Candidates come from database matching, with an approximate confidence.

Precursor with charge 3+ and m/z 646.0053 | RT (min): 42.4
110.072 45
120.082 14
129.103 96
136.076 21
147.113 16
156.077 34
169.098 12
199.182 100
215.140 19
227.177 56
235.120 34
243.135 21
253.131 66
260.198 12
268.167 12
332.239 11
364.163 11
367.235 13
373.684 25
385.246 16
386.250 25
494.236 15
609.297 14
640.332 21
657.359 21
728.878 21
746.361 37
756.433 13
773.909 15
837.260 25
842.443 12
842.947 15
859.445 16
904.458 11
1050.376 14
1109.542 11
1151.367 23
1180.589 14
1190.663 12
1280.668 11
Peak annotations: 253.13 is y2; 110.07 is Imm-H; 746.36 is y6; 156.08 is y1; 235.12 is y2-H2O; 373.68 is y6++; 657.36 is b7; 728.88 is b14++; 640.33 is y11++; 136.08 is Imm-Y; 859.45 is y7; 494.24 is int HEVQ; 773.91 is y14++; 842.95 is b16++ iso1; 609.30 is y5; 1180.59 is y10; 367.24 is int PAVV; 756.43 is b8; 169.10 is int PA; 842.44 is b16++; 268.17 is int PAV; 904.46 is y17++; 1109.54 is y9; 364.16 is y3-NH3
Leading candidate: KSSSPAVVASYLHEVQPH
Match confidence: 99%
Alternative assignments: none
PTMs: none; Formula: C86H134N24O27; Error: +4.7 ppm; Backbone bonds with an ion: 11 of 17; Protein: KN motif and ankyrin repeat domain-containing protein 4 (KANK4, Q5T7N3); Location: 791-808; Observed mass: 1934.994 Da

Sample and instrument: Sample species: Homo sapiens. The technique used to fragment the peptides was HCD.